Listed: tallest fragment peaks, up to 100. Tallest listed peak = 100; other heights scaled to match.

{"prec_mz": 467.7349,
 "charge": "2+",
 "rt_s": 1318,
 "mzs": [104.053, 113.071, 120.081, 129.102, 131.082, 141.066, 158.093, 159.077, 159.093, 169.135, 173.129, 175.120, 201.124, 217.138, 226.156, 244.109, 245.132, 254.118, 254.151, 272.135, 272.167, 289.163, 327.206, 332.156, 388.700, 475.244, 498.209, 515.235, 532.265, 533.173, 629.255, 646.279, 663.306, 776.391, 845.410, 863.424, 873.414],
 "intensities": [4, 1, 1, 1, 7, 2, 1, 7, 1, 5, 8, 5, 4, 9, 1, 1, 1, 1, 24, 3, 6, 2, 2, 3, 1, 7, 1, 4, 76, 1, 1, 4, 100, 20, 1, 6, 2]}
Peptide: ASIMGWNR - 99%
Mods: none
Elemental formula: C40H63N13O11S
Monoisotopic mass: 933.4491 Da
Explained intensity: 93%
Backbone bonds with an ion: 7 of 7
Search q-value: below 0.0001
From protein: 2-isopropylmalate synthase 2 (DEACI_2848, A0A8S0VXX2)
Precursor neutral mass: 933.455 Da
Assignments:
immonium M 104.053
a2+ 131.082
b2-H2O+ 141.066
y1-NH3+ 158.093
b2+ 159.077
immonium W 159.093
internal SI-CO 173.129
y1+ 175.120
internal SI 201.124
internal IM-CO 217.138
internal GW 244.109
internal IM 245.132
b3-H2O+ 254.151
y2-NH3+ 272.135
y2+ 289.163
y5++ 332.156
y6++ 388.700
y3+ 475.244
y4-NH3+ 515.235
y4+ 532.265
y5-NH3+ 646.279
y5+ 663.306
y6+ 776.391
y7-H2O+ 845.410
y7+ 863.424

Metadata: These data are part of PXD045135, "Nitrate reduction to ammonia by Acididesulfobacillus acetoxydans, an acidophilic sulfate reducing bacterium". Biological source: Acididesulfobacillus acetoxydans. Recorded for this sample: strain: DSM 29876; material: cells; medium: anoxic basal medium with glycerol and yeast extract; time: mid-exponential phase; treatment: nitrate as electron acceptor (20 mM nitrate). The protease here was trypsin. Mass spectrometer Orbitrap Exploris 480, fragmentation HCD.